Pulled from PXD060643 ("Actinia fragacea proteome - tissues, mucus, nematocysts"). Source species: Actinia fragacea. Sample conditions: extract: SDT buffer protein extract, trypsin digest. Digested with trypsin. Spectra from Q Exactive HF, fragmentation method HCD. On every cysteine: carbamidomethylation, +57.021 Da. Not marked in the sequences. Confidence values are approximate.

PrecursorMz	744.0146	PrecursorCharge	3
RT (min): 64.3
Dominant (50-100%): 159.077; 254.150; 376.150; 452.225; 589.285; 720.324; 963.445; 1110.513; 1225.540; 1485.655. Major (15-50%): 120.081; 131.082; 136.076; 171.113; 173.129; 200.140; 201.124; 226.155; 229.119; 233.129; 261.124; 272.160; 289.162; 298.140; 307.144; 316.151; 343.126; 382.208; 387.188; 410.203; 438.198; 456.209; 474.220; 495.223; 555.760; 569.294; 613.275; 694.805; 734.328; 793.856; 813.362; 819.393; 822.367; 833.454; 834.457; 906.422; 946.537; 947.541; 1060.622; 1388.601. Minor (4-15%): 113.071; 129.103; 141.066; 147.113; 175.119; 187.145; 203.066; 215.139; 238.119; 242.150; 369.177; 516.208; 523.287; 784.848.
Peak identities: 175.119: y1+, 289.162: y3+, 452.225: y4+, 589.285: y5+, 720.324: y6+, 819.393: y7+, 410.203: y7++, 906.422: y8+, 963.445: y9+, 1110.513: y10+, 555.760: y10++, 1225.540: y11+, 613.275: y11++, 1388.601: y12+, 694.805: y12++, 1485.655: y13+, 793.856: y14++, 822.367: y15++, 159.077: b2+, 272.160: b3+, 387.188: b4+, 474.220: b5+, 734.328: y13-H2O++, 784.848: y14-H2O++, 813.362: y15-H2O++, 141.066: b2-H2O+, 254.150: b3-H2O+, 369.177: b4-H2O+, 456.209: b5-H2O+, 569.294: b6-H2O+, 131.082: a2+, 171.113: LG internal, 173.129: SL-CO internal, 187.145: TI-CO internal, 201.124: SL internal, 203.066: DS internal, 215.139: TI internal, 229.119: ID internal, 233.129: PY-CO internal, 261.124: PY internal, 298.140: IDS-H2O internal, 316.151: IDS internal, 376.150: PYD internal, 120.081: imm F, 136.076: imm Y
Candidates, best first:
#1 GTIDSLGTPYDFGSVMHYGGR (99%)
Molecular formula: C98H144N26O32S
Precursor error: +2.6 ppm
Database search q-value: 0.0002
Precursor neutral mass: 2229.022 Da